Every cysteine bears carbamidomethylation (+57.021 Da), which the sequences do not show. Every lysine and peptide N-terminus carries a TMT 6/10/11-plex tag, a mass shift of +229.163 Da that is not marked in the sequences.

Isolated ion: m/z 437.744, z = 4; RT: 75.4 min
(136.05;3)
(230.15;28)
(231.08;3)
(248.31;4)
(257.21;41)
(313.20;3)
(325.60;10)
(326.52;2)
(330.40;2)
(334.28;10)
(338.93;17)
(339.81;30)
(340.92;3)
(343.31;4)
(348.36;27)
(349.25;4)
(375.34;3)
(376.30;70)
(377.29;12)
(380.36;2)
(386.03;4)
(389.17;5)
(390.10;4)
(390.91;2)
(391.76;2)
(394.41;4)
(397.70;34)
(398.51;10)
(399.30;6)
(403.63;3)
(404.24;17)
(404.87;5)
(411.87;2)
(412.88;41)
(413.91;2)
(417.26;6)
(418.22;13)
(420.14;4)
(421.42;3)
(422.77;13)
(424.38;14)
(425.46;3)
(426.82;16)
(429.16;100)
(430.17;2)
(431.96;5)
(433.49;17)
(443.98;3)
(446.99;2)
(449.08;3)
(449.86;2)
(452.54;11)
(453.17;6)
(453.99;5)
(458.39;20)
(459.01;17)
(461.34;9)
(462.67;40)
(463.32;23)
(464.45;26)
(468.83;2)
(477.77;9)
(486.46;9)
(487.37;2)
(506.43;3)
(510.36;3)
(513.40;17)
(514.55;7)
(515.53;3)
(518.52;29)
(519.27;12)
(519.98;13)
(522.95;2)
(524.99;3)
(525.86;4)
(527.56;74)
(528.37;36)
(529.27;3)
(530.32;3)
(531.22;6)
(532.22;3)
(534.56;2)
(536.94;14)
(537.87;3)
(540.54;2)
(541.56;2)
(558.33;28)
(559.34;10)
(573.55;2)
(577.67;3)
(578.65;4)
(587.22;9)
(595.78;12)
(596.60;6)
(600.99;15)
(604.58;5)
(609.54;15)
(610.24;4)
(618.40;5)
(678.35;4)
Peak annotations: 376.30 (y1); 513.40 (y2); 257.21 (y2++); 338.93 (y3++); 462.67 (y5++); 527.56 (y6++); 595.78 (y7++); 397.70 (y7+++); 343.31 (b1); 558.33 (b3); 348.36 (b4++); 412.88 (b5++); 486.46 (b6++); 536.94 (b7++); 433.49 (precursor-H2O++++); 136.05 (imm. Y); 377.29 (y1 13C); 514.55 (y2 13C); 559.34 (b3 13C)
Plausible peptides: {"LTNHEFTYHK": 0.99}
Modified residues: only the fixed ones
Molecular formula: C75[13C]8H124N18[15N]2O21
Intensity explained: 41%
From protein: Ras GTPase-activating protein 3 (RASA3, Q14644)
Protein positions: 605-614

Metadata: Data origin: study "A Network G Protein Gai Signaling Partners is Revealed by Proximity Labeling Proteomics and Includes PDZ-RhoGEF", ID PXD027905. Taxonomy: Homo sapiens. Protein cleavage by trypsin. Fragmentation: CID; instrument: Orbitrap Fusion. Fragments were measured at unit resolution, so match them within 0.5 m/z.